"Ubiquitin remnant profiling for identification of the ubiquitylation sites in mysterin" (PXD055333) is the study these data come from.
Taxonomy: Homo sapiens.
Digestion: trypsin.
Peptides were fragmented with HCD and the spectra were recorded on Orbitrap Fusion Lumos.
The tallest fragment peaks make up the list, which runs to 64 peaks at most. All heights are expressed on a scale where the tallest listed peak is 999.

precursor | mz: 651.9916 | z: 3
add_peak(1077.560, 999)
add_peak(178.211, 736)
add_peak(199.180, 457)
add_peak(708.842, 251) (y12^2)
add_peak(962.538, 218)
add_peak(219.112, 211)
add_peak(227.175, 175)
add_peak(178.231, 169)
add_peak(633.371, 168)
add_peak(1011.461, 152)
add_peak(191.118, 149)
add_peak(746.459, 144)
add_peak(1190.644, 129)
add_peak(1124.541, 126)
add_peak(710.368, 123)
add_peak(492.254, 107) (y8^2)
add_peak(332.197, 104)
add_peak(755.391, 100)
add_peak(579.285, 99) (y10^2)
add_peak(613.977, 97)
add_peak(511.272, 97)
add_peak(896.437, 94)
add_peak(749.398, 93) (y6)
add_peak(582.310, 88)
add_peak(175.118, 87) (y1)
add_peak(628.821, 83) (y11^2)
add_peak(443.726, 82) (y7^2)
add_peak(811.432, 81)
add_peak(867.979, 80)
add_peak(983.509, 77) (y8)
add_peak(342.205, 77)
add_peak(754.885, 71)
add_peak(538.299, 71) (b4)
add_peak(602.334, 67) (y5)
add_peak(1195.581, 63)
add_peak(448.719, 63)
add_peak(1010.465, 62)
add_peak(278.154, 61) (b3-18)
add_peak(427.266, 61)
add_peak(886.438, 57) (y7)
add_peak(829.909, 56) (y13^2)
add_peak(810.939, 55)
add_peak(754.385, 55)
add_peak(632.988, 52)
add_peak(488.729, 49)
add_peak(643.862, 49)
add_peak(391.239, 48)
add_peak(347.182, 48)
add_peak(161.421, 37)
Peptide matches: {"(pyro)-QLAK(gg)C(cam)VSSPHFQVAER": "fairly confident, 95%"}
PTMs: cyclisation to pyroglutamate on the N-terminus, a diglycine remnant of ubiquitin on K4 and carbamidomethylation on C5
Chemical formula: C84H132N26O26S
Theoretical neutral mass: 1952.9527 Da
Intensity explained: 18%
Backbone bonds with an ion: 9 of 15
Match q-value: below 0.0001